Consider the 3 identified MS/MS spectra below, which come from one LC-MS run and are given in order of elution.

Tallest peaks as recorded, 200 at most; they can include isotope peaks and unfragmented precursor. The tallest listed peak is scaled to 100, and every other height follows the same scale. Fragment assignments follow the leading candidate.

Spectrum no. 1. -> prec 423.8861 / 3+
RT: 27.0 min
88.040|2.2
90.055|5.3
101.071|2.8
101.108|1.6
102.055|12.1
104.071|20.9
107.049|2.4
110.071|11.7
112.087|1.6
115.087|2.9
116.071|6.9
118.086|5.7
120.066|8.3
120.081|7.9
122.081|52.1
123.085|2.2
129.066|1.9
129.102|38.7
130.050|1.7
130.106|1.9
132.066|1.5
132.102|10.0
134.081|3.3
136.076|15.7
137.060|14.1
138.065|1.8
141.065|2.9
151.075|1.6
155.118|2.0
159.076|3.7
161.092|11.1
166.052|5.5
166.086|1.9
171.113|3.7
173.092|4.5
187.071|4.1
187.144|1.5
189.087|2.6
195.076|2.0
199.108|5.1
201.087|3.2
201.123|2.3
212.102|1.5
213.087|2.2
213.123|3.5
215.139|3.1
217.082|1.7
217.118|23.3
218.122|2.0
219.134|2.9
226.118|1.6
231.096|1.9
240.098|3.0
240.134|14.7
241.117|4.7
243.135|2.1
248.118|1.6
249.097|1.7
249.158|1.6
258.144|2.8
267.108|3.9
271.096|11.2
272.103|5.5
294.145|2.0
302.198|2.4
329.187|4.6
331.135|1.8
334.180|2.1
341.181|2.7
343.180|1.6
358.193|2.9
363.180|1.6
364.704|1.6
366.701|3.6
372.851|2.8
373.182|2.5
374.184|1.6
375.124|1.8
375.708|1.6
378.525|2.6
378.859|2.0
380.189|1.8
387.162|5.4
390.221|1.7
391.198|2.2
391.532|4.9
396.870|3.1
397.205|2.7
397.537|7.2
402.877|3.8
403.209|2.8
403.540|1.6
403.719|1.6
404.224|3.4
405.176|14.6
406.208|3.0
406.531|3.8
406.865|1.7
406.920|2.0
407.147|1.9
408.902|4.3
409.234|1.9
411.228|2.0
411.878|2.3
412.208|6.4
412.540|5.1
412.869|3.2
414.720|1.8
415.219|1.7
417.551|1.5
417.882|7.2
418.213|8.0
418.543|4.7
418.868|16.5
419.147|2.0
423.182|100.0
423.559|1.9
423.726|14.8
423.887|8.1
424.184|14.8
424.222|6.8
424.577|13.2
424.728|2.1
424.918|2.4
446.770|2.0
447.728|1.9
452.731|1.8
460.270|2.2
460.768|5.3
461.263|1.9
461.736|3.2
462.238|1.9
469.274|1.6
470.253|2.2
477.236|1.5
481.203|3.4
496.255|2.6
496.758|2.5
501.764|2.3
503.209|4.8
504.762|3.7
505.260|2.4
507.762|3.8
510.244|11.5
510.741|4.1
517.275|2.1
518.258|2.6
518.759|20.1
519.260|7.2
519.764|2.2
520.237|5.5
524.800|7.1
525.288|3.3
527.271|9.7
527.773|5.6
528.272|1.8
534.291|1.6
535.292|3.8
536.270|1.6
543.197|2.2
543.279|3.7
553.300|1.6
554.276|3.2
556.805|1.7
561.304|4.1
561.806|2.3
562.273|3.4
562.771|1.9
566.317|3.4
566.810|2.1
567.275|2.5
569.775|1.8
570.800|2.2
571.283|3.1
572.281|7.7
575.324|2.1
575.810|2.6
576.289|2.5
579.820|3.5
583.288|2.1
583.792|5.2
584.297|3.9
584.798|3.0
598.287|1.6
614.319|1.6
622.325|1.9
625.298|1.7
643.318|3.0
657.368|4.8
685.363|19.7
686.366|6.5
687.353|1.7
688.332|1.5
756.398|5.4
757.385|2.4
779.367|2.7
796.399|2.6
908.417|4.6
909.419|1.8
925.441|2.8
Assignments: y1 = 120.066; y2 = 217.118; y5 = 622.325; y6^2 = 375.708; y9^2 = 571.283; b2 = 258.144; b4 = 520.237; b7^2 = 470.253; b8^2 = 527.271; b9^2 = 575.810; y1-18 = 102.055; y2-18 = 199.108; y6-18^2 = 366.701; y9-18^2 = 562.273; b2-18 = 240.134; b2-17 = 241.117; b4-17 = 503.209; b7-17^2 = 461.736; b8-18^2 = 518.258; b8-17^2 = 518.759; b9-17^2 = 567.275; a1 = 101.108; p-18^3 = 417.882; p-17^3 = 418.213; p^3 = 423.887; int(FDK) = 391.198; int(KYN) = 406.208; Imm-D = 88.040; Imm-F = 120.081; Imm-Y = 136.076; y2 iso1 = 218.122; p^3 iso1 = 424.222; b7-17^2 iso1 = 462.238; b8-17^2 iso1 = 519.260; b8-17^2 iso2 = 519.764; b8^2 iso1 = 527.773; b8^2 iso2 = 528.272; y9-18^2 iso1 = 562.771
Proposed sequence: KEFDKKYNPT, 99%

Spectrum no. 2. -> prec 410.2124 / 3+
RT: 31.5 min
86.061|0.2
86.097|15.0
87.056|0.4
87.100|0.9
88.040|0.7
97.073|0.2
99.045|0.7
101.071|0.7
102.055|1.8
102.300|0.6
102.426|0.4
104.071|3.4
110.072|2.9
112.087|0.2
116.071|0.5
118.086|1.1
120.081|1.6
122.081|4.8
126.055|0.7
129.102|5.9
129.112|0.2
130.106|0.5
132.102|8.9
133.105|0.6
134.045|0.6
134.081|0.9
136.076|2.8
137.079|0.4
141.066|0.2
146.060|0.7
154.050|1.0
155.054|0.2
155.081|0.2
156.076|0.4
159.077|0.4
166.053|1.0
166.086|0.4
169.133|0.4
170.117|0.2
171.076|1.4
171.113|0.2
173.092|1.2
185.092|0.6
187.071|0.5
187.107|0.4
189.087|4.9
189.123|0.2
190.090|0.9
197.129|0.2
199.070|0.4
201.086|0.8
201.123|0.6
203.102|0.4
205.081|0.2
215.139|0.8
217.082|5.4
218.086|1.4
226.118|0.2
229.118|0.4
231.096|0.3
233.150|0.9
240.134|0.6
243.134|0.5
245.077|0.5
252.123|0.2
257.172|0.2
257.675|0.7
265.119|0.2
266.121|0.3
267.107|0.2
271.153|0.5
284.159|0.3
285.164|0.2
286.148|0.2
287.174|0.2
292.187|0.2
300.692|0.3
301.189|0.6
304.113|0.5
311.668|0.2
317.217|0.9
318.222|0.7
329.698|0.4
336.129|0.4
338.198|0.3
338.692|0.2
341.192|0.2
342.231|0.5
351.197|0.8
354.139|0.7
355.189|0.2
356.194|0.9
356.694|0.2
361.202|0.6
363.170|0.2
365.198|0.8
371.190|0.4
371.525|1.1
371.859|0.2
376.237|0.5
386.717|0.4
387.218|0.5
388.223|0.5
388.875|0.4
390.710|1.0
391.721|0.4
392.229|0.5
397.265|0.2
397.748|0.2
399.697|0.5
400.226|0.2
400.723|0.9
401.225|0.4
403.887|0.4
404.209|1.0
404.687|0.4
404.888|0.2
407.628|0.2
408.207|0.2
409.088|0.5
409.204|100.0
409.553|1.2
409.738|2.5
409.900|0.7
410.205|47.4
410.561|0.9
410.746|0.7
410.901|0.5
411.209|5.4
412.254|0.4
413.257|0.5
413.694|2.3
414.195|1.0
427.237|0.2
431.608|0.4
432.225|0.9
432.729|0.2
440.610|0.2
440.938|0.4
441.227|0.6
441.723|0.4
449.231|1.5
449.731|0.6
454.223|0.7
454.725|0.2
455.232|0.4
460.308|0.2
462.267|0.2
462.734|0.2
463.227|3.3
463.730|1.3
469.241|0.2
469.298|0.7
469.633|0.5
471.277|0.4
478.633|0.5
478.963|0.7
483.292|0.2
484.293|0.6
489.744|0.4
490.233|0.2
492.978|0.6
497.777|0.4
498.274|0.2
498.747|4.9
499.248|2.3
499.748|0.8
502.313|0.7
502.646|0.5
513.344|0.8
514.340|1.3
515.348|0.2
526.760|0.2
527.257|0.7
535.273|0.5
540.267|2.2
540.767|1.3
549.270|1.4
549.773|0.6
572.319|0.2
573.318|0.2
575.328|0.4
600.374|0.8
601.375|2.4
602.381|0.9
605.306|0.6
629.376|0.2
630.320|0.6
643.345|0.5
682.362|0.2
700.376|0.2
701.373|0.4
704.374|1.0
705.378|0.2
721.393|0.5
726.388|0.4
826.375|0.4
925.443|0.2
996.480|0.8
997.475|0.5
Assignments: y1 = 132.102; y2 = 233.150; b2 = 217.082; b3 = 354.139; b6^2 = 363.170; b7 = 826.375; b7^2 = 413.694; b8 = 925.443; b8^2 = 463.227; b9 = 996.480; b9^2 = 498.747; b10^2 = 549.270; y2-18 = 215.139; y9-18^2 = 497.777; b2-18 = 199.070; b3-18 = 336.129; b7-18^2 = 404.687; b8-18^2 = 454.223; b9-18^2 = 489.744; b9-17^2 = 490.233; b10-18^2 = 540.267; a2 = 189.087; p-18^3 = 404.209; int(AT-18) = 155.081; int(VA) = 171.113; int(AT) = 173.092; int(TV) = 201.123; int(EH) = 267.107; Imm-L/I = 86.097; Imm-Q = 101.071; Imm-E = 102.055; Imm-H = 110.072; Imm-R-17 = 112.087; Imm-R = 129.112; Imm-L/I iso1 = 87.100; y1 iso1 = 133.105; a2 iso1 = 190.090; b2 iso1 = 218.086; b7^2 iso1 = 414.195; b8-18^2 iso1 = 454.725; b8^2 iso1 = 463.730; b9^2 iso1 = 499.248; b9^2 iso2 = 499.748; b10-18^2 iso1 = 540.767; b10^2 iso1 = 549.773; b9 iso1 = 997.475
Proposed sequence: SEHQSRTVATL, 98%

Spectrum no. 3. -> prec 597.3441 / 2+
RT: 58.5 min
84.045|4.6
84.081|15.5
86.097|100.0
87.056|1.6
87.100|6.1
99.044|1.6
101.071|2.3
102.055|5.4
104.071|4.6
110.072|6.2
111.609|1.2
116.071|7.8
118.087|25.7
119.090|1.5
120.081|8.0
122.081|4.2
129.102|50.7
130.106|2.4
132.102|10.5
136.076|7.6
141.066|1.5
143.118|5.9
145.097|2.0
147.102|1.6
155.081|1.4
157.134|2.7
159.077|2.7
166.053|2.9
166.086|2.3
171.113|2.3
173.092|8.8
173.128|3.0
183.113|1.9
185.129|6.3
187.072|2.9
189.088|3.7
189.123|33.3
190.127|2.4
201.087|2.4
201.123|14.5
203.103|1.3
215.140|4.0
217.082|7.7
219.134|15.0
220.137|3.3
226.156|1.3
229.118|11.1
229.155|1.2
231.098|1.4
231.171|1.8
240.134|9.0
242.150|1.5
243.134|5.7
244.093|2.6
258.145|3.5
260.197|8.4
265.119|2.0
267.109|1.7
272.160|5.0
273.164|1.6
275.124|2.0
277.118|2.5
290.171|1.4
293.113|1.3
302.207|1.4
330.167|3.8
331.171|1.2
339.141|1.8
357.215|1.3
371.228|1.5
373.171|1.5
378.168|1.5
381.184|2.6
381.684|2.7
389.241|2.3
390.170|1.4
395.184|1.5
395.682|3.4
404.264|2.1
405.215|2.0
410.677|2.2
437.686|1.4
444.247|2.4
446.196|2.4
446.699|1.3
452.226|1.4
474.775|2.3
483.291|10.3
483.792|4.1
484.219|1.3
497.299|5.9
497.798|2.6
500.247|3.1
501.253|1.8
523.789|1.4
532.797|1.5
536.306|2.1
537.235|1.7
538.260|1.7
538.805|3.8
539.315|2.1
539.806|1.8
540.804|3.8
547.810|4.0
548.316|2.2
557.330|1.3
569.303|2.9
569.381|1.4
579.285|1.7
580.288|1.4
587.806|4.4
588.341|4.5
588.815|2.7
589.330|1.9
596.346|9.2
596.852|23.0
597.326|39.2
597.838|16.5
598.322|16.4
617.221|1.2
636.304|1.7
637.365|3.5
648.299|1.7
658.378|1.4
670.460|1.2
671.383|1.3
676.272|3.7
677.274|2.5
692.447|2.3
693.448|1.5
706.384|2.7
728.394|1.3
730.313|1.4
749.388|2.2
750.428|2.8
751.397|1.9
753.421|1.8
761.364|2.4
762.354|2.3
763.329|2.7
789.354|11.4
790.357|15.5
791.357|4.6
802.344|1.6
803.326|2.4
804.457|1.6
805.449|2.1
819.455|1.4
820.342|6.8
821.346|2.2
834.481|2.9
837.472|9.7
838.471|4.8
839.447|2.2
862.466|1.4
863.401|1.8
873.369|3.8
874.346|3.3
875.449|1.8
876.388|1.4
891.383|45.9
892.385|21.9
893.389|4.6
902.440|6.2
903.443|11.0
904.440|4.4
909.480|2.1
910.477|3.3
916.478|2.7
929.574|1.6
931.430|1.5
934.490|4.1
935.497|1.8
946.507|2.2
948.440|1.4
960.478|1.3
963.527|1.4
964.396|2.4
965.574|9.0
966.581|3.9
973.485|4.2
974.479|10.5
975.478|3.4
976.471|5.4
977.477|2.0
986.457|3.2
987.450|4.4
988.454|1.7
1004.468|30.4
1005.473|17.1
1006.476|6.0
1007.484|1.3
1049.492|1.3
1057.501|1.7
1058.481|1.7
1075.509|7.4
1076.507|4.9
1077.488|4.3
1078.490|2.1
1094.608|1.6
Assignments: y1 = 132.102; y2 = 260.197; y3 = 389.241; y4 = 536.306; y5 = 637.365; y7 = 837.472; y8 = 965.574; y8^2 = 483.291; y9 = 1094.608; y9^2 = 547.810; b2 = 229.118; b3 = 357.215; b4 = 444.247; b5 = 557.330; b6 = 658.378; b7 = 805.449; b8 = 934.490; y3-18 = 371.228; y7-18 = 819.455; y8-17^2 = 474.775; y9-18^2 = 538.805; b5-18 = 539.315; b8-18 = 916.478; a2 = 201.123; p-18^2 = 588.341; int(TFE) = 378.168; int(FEK) = 405.215; Imm-E-18 = 84.045; Imm-K-17 = 84.081; Imm-L/I = 86.097; Imm-E = 102.055; Imm-F = 120.081; Imm-L/I iso1 = 87.100; y8^2 iso1 = 483.792; y9^2 iso1 = 548.316; y7 iso1 = 838.471; b8 iso1 = 935.497; y8 iso1 = 966.581
Proposed sequence: VEKSLTFEKL, 99%

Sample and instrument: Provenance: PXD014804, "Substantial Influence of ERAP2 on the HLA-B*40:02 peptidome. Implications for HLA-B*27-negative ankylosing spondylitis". Source organism: Homo sapiens. The sample: strain: HMy2.C1R transfected with HLA-B*40:02; material: B lymphoblastoid cells; extract: HLA class I-bound peptides (W6/32 immunoaffinity, acid elution). Enzyme field: none; sample not digested. Acquisition details: instrument Q Exactive, fragmentation HCD.